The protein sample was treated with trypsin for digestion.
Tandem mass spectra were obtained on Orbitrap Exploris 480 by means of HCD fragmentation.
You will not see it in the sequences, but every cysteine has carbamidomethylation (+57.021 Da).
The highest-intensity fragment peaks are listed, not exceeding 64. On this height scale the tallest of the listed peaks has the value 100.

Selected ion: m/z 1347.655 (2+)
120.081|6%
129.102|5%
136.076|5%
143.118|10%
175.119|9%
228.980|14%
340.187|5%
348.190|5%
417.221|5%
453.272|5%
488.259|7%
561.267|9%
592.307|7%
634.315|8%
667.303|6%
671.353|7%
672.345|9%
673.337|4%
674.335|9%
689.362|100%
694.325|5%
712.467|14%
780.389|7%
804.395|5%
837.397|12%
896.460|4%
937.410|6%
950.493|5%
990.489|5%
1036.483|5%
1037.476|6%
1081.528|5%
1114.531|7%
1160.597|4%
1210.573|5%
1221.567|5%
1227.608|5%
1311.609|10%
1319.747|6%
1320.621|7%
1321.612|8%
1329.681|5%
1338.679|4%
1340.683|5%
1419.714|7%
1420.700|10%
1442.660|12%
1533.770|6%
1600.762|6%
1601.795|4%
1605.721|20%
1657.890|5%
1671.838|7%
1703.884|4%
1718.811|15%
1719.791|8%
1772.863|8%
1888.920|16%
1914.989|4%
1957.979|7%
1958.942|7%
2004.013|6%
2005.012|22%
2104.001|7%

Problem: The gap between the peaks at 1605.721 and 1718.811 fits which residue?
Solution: They sit 113.090 apart, and that matches leucine or isoleucine (L/I) (residue mass 113.084).

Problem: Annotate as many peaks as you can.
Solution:
- y1 +R, 175.12
- y4 +GGQ, 417.22
- y5 +A, 488.26
- y6 +W, 674.34
- y7 +Y, 837.40
- y8 +I, 950.49
- y9 +M, 1081.53
- y10 +E, 1210.57
- y11 +T, 1311.61
- y12 +M, 1442.66
- y13 +Y, 1605.72
- y14 +L, 1718.81
- y16 +GL, 1888.92
- y18 +SQ, 2104.00
- b3 +VFT, 348.19
- Imm-F, 120.08
- Imm-Y, 136.08

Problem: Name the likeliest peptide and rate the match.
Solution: VFTATASQGLLYMTEMIYWAGGQR, 99%